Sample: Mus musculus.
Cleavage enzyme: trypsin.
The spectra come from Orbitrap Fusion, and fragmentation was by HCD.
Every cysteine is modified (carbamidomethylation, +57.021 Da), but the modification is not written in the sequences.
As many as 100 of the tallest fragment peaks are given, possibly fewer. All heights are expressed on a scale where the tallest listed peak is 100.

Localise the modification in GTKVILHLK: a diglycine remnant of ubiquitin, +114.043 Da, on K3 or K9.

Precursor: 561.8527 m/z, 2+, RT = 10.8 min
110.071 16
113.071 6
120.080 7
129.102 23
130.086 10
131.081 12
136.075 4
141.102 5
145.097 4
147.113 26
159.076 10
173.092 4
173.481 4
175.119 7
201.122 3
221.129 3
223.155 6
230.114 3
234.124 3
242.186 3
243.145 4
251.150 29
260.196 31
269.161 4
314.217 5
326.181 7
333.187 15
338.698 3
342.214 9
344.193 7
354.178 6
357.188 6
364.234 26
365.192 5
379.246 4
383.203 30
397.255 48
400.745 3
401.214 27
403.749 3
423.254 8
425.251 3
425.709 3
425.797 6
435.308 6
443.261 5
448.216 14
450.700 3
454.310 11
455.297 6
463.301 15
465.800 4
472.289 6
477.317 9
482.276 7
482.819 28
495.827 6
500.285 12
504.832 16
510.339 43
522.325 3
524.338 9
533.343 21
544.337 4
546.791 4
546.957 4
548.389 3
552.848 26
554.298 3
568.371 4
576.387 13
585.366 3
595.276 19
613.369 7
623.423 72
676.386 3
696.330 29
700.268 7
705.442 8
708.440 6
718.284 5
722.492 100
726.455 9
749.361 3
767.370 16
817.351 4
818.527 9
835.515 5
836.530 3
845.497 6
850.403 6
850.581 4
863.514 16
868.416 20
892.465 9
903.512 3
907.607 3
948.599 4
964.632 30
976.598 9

On the basis of y3 at 397.255, y5 at 623.423 and y6 at 722.492, the site that fits is K3, not K9. The site is K3, that is, GTK[GG]VILHLK.

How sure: firm
Ion assignments:
147.113: y1
260.196: y2
397.255: y3
510.339: y4
623.423: y5
722.492: y6
964.632: y7
482.819: y7 2+
533.343: y8 2+
159.076: b2
401.214: b3
500.285: b4
613.369: b5
726.455: b6
863.514: b7
976.598: b8
129.102: y1-H2O
130.086: y1-NH3
242.186: y2-H2O
379.246: y3-H2O
524.338: y8-H2O 2+
383.203: b3-H2O
482.276: b4-H2O
708.440: b6-H2O
845.497: b7-H2O
423.254: b7-H2O 2+
131.081: a2
472.289: a4
835.515: a7
948.599: a8
552.848: precursor-H2O 2+
223.155: internal LH-CO
251.150: internal LH
314.217: internal K[GG]V-CO
326.181: internal TK[GG]-H2O
342.214: internal K[GG]V
344.193: internal TK[GG]
364.234: internal ILH
425.251: internal TK[GG]V-H2O
443.261: internal TK[GG]V
455.297: internal K[GG]VI
463.301: internal VILH
477.317: internal ILHL
110.071: Imm-H